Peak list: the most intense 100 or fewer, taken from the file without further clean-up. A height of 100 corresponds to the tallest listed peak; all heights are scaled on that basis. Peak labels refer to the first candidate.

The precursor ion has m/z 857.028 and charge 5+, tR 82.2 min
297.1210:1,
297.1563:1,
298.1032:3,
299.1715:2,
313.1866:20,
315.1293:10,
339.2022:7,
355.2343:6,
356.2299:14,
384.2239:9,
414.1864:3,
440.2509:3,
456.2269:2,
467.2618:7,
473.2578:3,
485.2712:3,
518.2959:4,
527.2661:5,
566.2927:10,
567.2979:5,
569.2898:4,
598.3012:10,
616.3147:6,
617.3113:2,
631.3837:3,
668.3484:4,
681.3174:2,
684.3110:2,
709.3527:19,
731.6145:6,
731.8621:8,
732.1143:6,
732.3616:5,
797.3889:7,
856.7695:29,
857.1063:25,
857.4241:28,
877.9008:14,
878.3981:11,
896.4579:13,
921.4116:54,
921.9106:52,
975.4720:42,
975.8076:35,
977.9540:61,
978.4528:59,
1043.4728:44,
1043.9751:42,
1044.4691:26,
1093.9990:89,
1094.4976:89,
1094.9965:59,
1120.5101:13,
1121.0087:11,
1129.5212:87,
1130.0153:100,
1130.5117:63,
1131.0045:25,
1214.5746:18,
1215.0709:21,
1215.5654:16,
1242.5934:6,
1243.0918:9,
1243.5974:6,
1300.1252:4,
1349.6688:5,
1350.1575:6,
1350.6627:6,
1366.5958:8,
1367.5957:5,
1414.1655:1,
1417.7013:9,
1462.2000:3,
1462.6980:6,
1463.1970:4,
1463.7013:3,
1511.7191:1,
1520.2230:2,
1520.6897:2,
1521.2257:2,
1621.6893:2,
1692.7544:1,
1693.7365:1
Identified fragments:
- y4, 569.2898
- y5 +V, 668.3484
- y6 +E, 797.3889
- y7 +V, 896.4579
- y12, 1511.7191
- y20++, 1242.5934
- y22++ +TL, 1349.6688
- y24++ +PQ, 1462.2000
- b3 +LLQ, 355.2343
- b4 +Y, 518.2959
- b5 +L, 631.3837
- y20++ iso1, 1243.0918
- y20++ iso2, 1243.5974
- y24++ iso1, 1462.6980
- y24++ iso2, 1463.1970
- y24++ iso3, 1463.7013
Candidate peptides:
* LLQYLDQAVAQDPQTLEQNIMDKNYMAHLVEVQHER | probable
Chemical formula: C186H294N52O60S2
Explained intensity: 6%
Cleavages seen: 11 of 35
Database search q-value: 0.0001
Residues whose order the peaks leave open: L1-Q3, D6-D12, P13-Q14, T15-L16, E17-N24, Y25-L29, Q33-R36
Apparently also in the isolation window: AAGLATMISTMRPDIDNMDEYVR, 3+, precursor 857.41. Ions: b4 313.1866, b5 384.2239, b6 485.2712, y4 566.2927, b7 616.3147, y5 681.3174, y11 1366.5958

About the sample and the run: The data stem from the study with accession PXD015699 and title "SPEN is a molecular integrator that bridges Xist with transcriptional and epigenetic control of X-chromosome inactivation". Source species: Mus musculus. Experimental condition: material: nuclear extract; extract: GFP-trap immunoprecipitate. Proteolysis: trypsin. The mass spectrometer used was Q Exactive HF-X, with HCD as the fragmentation method.